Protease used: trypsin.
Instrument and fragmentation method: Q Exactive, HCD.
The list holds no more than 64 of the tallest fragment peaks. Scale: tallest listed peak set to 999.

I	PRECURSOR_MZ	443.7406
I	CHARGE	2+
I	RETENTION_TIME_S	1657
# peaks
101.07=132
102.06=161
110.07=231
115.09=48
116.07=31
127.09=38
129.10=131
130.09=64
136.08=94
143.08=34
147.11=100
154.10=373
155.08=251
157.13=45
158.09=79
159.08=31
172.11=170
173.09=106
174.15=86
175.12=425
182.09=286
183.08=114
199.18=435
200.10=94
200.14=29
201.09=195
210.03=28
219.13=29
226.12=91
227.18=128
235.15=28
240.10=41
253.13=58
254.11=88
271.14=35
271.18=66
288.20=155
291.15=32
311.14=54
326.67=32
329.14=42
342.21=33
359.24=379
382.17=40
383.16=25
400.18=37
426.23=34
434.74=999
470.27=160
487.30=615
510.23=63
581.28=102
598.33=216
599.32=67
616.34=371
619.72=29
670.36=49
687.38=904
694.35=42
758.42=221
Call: QAAEQALR
Match probability: 99%
Mods: none; Theoretical neutral mass: 885.4668 Da; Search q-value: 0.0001; Measured neutral mass: 885.467 Da
Peak annotations:
175.12	y_1
288.20	y_2
359.24	y_3
487.30	y_4
616.34	y_5
687.38	y_6
758.42	y_7
200.10	b_2
400.18	b_4
158.09	y_1-NH3
271.18	y_2-NH3
342.21	y_3-NH3
470.27	y_4-NH3
598.33	y_5-H2O
599.32	y_5-NH3
182.09	b_2-H2O
183.08	b_2-NH3
253.13	b_3-H2O
254.11	b_3-NH3
382.17	b_4-H2O
383.16	b_4-NH3
510.23	b_5-H2O
694.35	b_7-H2O
101.07	a_1
172.11	a_2
434.74	p-H2O++
115.09	int AA-CO
143.08	int AA
173.09	int AE-CO
201.09	int AE
311.14	int AEQ-H2O
329.14	int AEQ
102.06	imm E